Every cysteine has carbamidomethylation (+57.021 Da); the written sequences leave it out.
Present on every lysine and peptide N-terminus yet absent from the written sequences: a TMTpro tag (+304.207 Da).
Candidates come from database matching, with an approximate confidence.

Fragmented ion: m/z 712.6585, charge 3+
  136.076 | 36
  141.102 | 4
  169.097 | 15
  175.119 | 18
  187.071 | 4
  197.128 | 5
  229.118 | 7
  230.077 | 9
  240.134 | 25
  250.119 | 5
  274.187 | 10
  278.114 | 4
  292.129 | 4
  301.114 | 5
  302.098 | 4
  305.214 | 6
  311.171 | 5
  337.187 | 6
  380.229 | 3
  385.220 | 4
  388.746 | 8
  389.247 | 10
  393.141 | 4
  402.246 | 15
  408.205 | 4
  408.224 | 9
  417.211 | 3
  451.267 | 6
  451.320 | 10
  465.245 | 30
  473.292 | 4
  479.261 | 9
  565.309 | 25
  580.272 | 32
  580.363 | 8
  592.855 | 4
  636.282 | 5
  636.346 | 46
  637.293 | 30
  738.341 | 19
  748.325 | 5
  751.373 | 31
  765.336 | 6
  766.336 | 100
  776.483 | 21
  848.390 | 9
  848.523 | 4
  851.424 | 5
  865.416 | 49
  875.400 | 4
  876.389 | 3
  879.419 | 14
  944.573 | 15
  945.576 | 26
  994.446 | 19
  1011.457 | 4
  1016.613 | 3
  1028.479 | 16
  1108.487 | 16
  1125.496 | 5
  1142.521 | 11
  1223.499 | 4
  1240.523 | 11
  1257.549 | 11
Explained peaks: Y immonium 136.08, y1 175.12, internal GE 187.07, internal ID 229.12, internal DN 230.08, internal NY-CO 250.12, y2 274.19, internal NY 278.11, internal YQ 292.13, internal NDA 301.11, internal N[Deamidated]GE 302.10, intact tag 305.21, y3-NH3 385.22, internal DNY 393.14, y3 402.25, b1 465.25, y4 565.31, b2 580.27, y5 636.35, b3 637.29, a4 738.34, b4-H2O 748.33, y6 751.37, b4 766.34, y7-NH3 848.39, a5 851.42, y7 865.42, b5 879.42, b6 994.45, y8-NH3 1011.46, y8 1028.48, b7 1108.49, y9-NH3 1125.50, y9 1142.52, y10-NH3 1240.52, y10 1257.55
Putative peptide: CN[Deamidated]GEIDNYNDAYQVR, 99%
Modified residues: deamidation on N2 | Molecular formula: C83[13C]7H135N23[15N]2O33S | Error: -0.6 ppm | Explained intensity: 73% | Backbone bonds with an ion: 14 of 14 | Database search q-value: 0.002

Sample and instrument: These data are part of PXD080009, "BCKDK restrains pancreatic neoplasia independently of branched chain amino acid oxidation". Sample source (organism): Mus musculus. The sample: material: pancreas tissue; extract: phosphopeptide enrichment (Fe-NTA). Proteolytic enzyme: trypsin. Instrument = Orbitrap Fusion Lumos; fragmentation = HCD.